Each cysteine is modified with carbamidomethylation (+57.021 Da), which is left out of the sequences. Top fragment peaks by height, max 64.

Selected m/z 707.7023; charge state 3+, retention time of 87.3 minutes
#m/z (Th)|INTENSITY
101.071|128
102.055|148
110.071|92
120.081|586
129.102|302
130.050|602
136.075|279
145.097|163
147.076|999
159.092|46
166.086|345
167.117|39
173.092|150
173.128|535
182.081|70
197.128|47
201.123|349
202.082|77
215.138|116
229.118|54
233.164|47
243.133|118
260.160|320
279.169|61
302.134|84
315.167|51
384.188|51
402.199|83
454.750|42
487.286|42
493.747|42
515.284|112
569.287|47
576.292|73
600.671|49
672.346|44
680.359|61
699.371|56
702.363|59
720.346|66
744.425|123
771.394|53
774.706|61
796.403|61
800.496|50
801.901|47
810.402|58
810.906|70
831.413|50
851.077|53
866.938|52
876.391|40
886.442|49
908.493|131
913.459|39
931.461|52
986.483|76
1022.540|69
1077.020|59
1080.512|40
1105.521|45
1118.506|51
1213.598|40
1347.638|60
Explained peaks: 101.071: immonium Q; 102.055: immonium E; 120.081: immonium F; 130.050: y1-NH3; 147.076: y1; 173.128: a2; 201.123: b2; 202.082: internal SN; 243.133: y2-NH3; 260.160: y2; 315.167: internal SNI; 384.188: b4-H2O; 402.199: b4; 487.286: a5; 515.284: b5; 672.346: b12++; 744.425: b7; 801.901: b14-NH3++; 810.402: b14++; 810.906: b14++ isotope; 866.938: b15++; 876.391: y7-NH3; 931.461: b16++
Rank 1: TVSNIKTPKQMDEFIEIQ [0.99]
PTMs: none
Calculated monoisotopic mass: 2120.0824 Da
Precursor error: +1.3 ppm
Protein: Synaptic vesicle glycoprotein 2B (SV2B, Q7L1I2)
Location: 336-353
Protein's organism: Homo sapiens
Neutral mass: 2120.085 Da
Stretches of unproven order: T1-V2, S3-N4, K6-T7, P8-D12, E13-F14

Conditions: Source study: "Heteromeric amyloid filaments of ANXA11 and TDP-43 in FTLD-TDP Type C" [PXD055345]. This one is from Homo sapiens. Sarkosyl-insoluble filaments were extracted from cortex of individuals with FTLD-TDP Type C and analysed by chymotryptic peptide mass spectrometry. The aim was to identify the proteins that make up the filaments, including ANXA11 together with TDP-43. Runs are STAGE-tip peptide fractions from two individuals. Sample conditions: material: prefrontal cortex, sarkosyl-insoluble filament extract; clinical group: FTLD-TDP type C; extract: sarkosyl-insoluble, chymotrypsin digest; fraction: 4. Protein digestion was performed with chymotrypsin. Fragment spectra were generated by HCD and measured on Q Exactive Plus.